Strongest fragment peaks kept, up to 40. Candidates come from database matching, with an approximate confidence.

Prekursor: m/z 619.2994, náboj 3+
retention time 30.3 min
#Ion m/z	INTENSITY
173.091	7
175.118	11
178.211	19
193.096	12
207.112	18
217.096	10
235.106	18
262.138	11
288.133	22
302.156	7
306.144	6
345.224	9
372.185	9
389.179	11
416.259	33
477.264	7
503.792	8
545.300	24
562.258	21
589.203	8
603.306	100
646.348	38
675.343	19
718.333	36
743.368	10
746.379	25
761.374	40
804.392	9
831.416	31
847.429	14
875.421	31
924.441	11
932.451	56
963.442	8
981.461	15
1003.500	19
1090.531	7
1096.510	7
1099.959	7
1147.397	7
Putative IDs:
1) FREEIAEGYDTEAAVR, almost certain, 99%
Precursor error: +0.8 ppm
Matched intensity: 49%
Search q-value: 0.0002
Source protein: Trehalose monomycolate exporter MmpL3 (mmpL3, A0QP27)
Measured neutral mass: 1854.876 Da
Order not shown by the fragments: F1-E4, A14-V15
Interpreted peaks:
mz,ion
175.118,y1
345.224,y3
416.259,y4
545.300,y5
646.348,y6
761.374,y7
924.441,y8
981.461,y9
562.258,b4
675.343,b5
746.379,b6
875.421,b7
932.451,b8
743.368,y7-H2O
372.185,y7-H2O(2+)
963.442,y9-H2O
847.429,a7

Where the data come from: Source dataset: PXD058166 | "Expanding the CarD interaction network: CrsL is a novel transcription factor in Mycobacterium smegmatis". Sample species: Mycolicibacterium smegmatis. Sample details: material: cells; genotype: CarD-FLAG; treatment: anhydrotetracycline induction; dose: 1 ng/mL anhydrotetracycline; time: stationary phase (24 h); medium: Middlebrook 7H9 with 0.2% glycerol and 0.05% Tween 80; extract: anti-FLAG immunoprecipitation eluate. Proteins were proteolysed with trypsin. Note that the data were acquired on Orbitrap Fusion Lumos with HCD fragmentation.